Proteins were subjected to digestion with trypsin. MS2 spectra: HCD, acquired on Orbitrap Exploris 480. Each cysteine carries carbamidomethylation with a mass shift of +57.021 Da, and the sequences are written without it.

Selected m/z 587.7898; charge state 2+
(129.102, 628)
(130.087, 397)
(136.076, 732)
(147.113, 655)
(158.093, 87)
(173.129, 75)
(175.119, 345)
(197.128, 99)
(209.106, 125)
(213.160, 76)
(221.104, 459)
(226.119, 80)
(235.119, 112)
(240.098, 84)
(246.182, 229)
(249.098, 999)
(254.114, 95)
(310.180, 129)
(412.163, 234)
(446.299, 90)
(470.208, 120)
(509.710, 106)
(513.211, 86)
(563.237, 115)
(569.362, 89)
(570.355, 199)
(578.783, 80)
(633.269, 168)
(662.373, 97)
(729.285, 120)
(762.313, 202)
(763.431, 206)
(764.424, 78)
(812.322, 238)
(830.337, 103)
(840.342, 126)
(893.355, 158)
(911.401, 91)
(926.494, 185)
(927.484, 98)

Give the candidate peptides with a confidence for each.
- (pyro)-QHYTTDTVVK: almost certain, 99%

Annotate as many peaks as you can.
y1: 147.113
y2: 246.182
y4: 446.299
y6: 662.373
y7: 763.431
y8: 926.494
b2: 249.098
b3: 412.163
b4: 513.211
b6: 729.285
b7: 830.337
y1-18: 129.102
y1-17: 130.087
b7-18: 812.322
b8-18: 911.401
a2: 221.104
precursor-18(2+): 578.783
Imm-Y: 136.076

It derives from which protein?
Proteasome-associated protein ECM29-like protein (A0A8R2R823), residues 1389 to 1398.

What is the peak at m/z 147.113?
Ion: y1. m/z: 147.113. Corresponds to the last residue (K), charge 1+.

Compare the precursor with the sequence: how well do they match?
Using the theoretical m/z of 587.7906, one obtains an error of -1.3 ppm.